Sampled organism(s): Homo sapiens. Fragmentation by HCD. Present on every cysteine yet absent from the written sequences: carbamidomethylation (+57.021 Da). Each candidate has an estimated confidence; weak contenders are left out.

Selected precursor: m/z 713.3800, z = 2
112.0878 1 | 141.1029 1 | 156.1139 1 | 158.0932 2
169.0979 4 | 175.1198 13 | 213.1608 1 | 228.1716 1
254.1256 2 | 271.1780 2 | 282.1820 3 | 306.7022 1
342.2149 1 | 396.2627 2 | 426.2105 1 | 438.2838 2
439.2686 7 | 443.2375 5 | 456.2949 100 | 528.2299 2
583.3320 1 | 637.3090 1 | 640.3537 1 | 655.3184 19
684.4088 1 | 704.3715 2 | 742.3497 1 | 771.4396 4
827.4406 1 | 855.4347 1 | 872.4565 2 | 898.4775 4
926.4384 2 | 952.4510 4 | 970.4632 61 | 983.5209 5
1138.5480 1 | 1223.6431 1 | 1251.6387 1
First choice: ATNRPN(+0.98)SIDPALR [almost certain]
Modified residues: deamidation on N6
Formula: C59H100N20O21
Monoisotopic mass: 1424.7372 Da
Share of listed intensity explained: 93%
Bond coverage: 7 of 12
From protein: Transitional endoplasmic reticulum ATPase (VCP, P55072)
Location: 346-358
Protein's organism: Homo sapiens
Order not fixed by the main ion series: A1-R4, P5-N6, P10-A11
Interpreted peaks: imm. R-NH3 (112.0878), PA-CO internal (141.1029), y1-NH3 (158.0932), PA internal (169.0979), y1 (175.1198), y2-NH3 (271.1780), PAL internal (282.1820), y3-NH3 (342.2149), b4-NH3 (426.2105), y4-H2O (438.2838), y4-NH3 (439.2686), b4 (443.2375), y4 (456.2949), PN(+0.98)SID internal (528.2299), b6-H2O (637.3090), b6 (655.3184), y6 (684.4088), precursor-H2O^2 (704.3715), b7 (742.3497), y7 (771.4396), a8 (827.4406), b8 (855.4347), b9-H2O (952.4510), b9 (970.4632), y9 (983.5209), b11 (1138.5480), a12 (1223.6431), b12 (1251.6387)